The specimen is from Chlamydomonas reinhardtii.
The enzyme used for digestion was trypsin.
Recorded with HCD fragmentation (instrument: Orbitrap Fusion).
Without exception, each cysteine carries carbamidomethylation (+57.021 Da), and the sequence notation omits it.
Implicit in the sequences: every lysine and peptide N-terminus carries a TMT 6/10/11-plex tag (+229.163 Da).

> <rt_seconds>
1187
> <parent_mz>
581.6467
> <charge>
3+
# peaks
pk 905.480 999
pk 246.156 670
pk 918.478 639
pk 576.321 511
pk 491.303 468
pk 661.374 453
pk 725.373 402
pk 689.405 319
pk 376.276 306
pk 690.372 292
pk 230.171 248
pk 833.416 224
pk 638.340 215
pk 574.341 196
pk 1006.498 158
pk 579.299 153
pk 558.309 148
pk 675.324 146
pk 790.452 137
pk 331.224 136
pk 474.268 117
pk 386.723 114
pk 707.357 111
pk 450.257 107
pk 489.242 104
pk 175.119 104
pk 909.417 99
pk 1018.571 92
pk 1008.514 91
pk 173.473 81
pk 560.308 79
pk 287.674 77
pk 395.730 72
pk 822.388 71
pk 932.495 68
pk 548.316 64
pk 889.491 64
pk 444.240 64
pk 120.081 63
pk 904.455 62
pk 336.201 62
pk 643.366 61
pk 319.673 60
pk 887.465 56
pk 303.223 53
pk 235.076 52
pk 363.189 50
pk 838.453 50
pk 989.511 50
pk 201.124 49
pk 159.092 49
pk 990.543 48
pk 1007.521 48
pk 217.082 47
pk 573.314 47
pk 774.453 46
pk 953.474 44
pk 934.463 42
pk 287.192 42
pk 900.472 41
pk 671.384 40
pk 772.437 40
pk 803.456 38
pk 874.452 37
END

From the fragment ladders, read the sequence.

Precursor at m/z 581.6467 and 3+, hence neutral mass 1741.918 Da.

y ladder, read from the C-terminal end, beginning with water plus a proton (19.018):
y1 376.276: +357.258 = K(+229.16)
y2 491.303: +115.027 = D
y3 638.340: +147.037 = M(+15.99)
y4 725.373: +87.033 = S
y5 838.453: +113.080 = L/I
y6 953.474: +115.021 = D
Delta (MH+ - last y): 789.45 = an unread stretch

Starting from a proton (1.007), the b series reads from the N-terminus:
b ion 576.321: +575.314 = an unread stretch
b ion 689.405: +113.084 = L/I
b ion 790.452: +101.047 = T
b ion 905.480: +115.028 = D
b ion 1018.571: +113.091 = L/I

Combined: {575.314}LTDLSM[Oxidation]DK. These steps give only the mass of each gap. L stands for leucine or isoleucine, which have the same mass.

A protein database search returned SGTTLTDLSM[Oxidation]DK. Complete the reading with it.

575.314 Da is [TMT6plex]-SGTT, whose residues add up to 575.312.
The peptide's calculated mass is 1741.917 Da.

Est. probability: 99%
Annotated peaks: y1 376.276, y2 491.303, y2^2+ 246.156, y3 638.340, y3^2+ 319.673, y4 725.373, y4^2+ 363.189, y5 838.453, y6 953.474, b4 576.321, b5 689.405, b6 790.452, b7 905.480, b8 1018.571, y3-64 574.341, y3-64^2+ 287.674, y4-64 661.374, y4-18 707.357, y5-64 774.453, y6-64 889.491, b4-18 558.309, b6-18 772.437, b7-18 887.465, LS internal 201.124, TD internal 217.082, SM[Oxidation] internal 235.076, tag ion 230.171
Probable second peptide in the scan: GYEQQSFWNAER (3+, m/z 581.95): y1 175.119, b2 450.257, y4 489.242, b3 579.299, y5 675.324, y6 822.388, y7 909.417